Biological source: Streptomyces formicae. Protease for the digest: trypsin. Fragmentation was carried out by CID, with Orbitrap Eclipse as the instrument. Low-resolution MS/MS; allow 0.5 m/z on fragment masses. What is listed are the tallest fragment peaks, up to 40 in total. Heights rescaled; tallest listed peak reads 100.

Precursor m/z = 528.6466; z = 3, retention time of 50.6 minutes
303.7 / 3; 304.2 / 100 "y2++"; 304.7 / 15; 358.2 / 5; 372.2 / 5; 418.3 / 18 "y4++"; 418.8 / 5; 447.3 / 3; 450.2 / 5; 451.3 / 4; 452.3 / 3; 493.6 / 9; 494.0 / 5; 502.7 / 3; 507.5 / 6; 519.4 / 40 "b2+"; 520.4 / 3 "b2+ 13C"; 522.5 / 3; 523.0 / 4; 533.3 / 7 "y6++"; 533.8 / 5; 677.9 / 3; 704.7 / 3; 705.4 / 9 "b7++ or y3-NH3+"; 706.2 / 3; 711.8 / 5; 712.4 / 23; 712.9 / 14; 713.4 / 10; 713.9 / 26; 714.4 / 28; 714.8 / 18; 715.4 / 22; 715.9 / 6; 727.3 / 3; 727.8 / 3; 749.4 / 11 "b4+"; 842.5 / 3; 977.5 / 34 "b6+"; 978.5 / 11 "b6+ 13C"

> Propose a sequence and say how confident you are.
[+304.2071]-VDTEIDK[+304.2071]R
Confidence in the match: near certain, 98%

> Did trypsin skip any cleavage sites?
1: after K7.

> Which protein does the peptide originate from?
Transaldolase (tal, A0A291Q5R4), residues 207 to 214.